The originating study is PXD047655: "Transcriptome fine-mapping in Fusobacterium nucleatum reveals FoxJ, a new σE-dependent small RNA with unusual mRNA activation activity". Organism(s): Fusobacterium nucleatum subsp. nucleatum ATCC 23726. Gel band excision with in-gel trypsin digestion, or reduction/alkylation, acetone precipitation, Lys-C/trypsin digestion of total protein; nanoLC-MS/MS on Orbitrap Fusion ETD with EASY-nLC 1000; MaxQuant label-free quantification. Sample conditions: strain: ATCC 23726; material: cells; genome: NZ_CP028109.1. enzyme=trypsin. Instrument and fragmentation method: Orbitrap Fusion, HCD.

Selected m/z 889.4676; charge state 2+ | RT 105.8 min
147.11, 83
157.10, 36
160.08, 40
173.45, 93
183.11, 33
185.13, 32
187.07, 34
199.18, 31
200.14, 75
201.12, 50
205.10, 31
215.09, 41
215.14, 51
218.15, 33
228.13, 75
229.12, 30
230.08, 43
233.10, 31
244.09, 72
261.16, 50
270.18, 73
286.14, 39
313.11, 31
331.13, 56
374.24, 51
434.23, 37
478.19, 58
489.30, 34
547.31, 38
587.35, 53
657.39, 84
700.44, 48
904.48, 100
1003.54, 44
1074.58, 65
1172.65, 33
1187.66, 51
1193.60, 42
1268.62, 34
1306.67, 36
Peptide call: SGADFIIAVGGGSVIDTAK - almost certain
Chemical formula: C78H128N20O27 | Intensity explained: 44% | Bonds covered: 10 of 18 | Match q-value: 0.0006 | Source protein: Alcohol dehydrogenase, iron-dependent (HMPREF0397_0443, D5RB58) | Protein's organism: Fusobacterium nucleatum | Measured neutral mass: 1776.921 Da | Residues whose order the peaks leave open: S1-D4, G10-V14, D16-T17
Fragment assignments: 147.11 y1; 200.14 y2-H2O; 201.12 y2-NH3; 218.15 y2; 228.13 internal-AVG; 244.09 internal-GAD; 313.11 b4-H2O; 331.13 b4; 434.23 y4; 478.19 b5; 547.31 y5; 904.48 y10; 1003.54 y11; 1074.58 y12; 1187.66 y13